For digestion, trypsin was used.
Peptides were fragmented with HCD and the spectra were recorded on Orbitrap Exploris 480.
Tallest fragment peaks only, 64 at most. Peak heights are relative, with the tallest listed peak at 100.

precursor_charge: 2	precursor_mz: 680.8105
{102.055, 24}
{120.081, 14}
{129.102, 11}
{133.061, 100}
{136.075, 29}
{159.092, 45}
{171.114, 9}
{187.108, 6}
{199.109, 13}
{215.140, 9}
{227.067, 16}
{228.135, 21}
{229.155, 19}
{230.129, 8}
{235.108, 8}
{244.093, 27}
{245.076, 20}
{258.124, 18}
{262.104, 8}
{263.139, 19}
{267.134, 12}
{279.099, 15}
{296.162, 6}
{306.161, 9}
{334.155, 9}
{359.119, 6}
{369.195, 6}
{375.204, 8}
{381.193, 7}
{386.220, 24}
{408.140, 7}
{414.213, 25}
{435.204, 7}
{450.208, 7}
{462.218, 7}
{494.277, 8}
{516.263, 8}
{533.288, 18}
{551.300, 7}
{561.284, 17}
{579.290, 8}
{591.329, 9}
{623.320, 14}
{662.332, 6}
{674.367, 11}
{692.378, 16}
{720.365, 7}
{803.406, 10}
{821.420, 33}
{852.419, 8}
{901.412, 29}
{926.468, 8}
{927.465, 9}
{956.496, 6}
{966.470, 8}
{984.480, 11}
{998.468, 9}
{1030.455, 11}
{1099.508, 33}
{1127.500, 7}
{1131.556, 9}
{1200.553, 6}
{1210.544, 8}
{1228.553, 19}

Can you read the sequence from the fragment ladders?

The uncharged mass of the precursor at m/z 680.8105 (2+) is 1359.606 Da.

b ladder, read from the N-terminal end, beginning with a proton (1.007):
b2 199.109: +198.102 = a gap, perhaps P + T
b3 296.162: +97.053 = P
b5 579.290: +283.128 = a gap, perhaps P + W
b6 692.378: +113.088 = L/I
b7 821.420: +129.042 = E
b8 984.480: +163.060 = Y
b9 1099.508: +115.028 = D
b10 1228.553: +129.045 = E
Last b ion to MH+ minus water: 114.05 = N

Reading, N- to C-terminus: (198.102 Da)P(283.128 Da)LEYDEN (unresolved stretches are given as masses). L = Leu or Ile.

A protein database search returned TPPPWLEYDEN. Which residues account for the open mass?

198.102 Da is TP, whose residues add up to 198.100.
283.128 Da is PW, whose residues add up to 283.132.
Its calculated mass is 1359.598 Da, and the precursor gives 1359.606.

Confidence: 99%
Marked peaks: 102.06 -> imm E, 133.06 -> y1, 136.08 -> imm Y, 159.09 -> imm W, 171.11 -> a2, 199.11 -> b2, 244.09 -> y2-H2O, 245.08 -> y2-NH3, 262.10 -> y2, 279.10 -> internal YD, 296.16 -> b3, 359.12 -> y3-H2O, 375.20 -> b4-H2O, 381.19 -> internal PPW, 408.14 -> internal EYD, 494.28 -> internal PPWL, 551.30 -> a5, 561.28 -> b5-H2O, 579.29 -> b5, 591.33 -> internal PPPWL, 623.32 -> internal PPWLE, 674.37 -> b6-H2O, 692.38 -> b6, 803.41 -> b7-H2O, 821.42 -> b7, 966.47 -> b8-H2O, 984.48 -> b8, 1099.51 -> b9, 1200.55 -> a10, 1210.54 -> b10-H2O, 1228.55 -> b10